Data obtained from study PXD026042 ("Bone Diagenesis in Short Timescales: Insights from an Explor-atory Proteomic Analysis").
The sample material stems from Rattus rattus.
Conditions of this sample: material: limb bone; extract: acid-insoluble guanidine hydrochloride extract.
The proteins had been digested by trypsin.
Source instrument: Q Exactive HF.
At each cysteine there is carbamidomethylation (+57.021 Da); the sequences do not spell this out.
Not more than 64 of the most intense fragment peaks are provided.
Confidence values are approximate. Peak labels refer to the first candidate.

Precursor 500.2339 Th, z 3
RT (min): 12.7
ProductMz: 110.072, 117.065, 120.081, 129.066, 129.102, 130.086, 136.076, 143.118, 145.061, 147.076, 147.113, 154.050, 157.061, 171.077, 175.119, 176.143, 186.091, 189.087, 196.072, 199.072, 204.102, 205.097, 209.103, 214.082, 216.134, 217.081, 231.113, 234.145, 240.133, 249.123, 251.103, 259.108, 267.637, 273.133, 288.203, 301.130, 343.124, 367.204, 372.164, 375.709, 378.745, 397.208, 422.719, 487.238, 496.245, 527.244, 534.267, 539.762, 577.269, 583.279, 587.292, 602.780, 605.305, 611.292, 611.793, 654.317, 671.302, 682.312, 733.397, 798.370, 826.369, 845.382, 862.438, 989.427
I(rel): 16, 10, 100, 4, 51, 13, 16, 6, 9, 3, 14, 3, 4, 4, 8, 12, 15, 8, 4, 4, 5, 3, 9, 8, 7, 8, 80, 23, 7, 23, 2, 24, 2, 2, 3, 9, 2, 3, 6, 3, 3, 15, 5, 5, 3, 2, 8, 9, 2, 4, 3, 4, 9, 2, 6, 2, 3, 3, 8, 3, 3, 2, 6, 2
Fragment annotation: y1 +K (147.113), y2 +S (234.145), y3 +Y (397.208), y4 +H (534.267), y4²⁺ (267.637), y5 +A (605.305), y6 +K (733.397), y6²⁺ (367.204), y7 +E (862.438), y8²⁺ +E (496.245), y9²⁺ +S (539.762), y10²⁺ +S (583.279), y11²⁺ +G (611.793), y1-H2O (129.102), y1-NH3 (130.086), y2-H2O (216.134), y5-H2O (587.292), y7-H2O²⁺ (422.719), y8-H2O²⁺ (487.238), y11-H2O²⁺ (602.780), b2-H2O (259.108), a2 (249.123), GS-CO internal (117.065), GS internal (145.061), SE-CO internal (189.087), SE-H2O internal (199.072), FG internal (205.097), AH internal (209.103), SE internal (217.081), YS internal (251.103), HY-CO internal (273.133), HY internal (301.130), AHY internal (372.164), immonium H (110.072), immonium F (120.081), immonium Y (136.076)
ID: EFGSSEEKAHYSK (confidence 99%)
PTMs: none; Error: +4.2 ppm; Bond coverage: 11 of 12; Protein: Osteopontin (Spp1, P08721); Position in protein: 23-35; Specificity: one end was not made by the enzyme; Residues the ladder does not order: E1-F2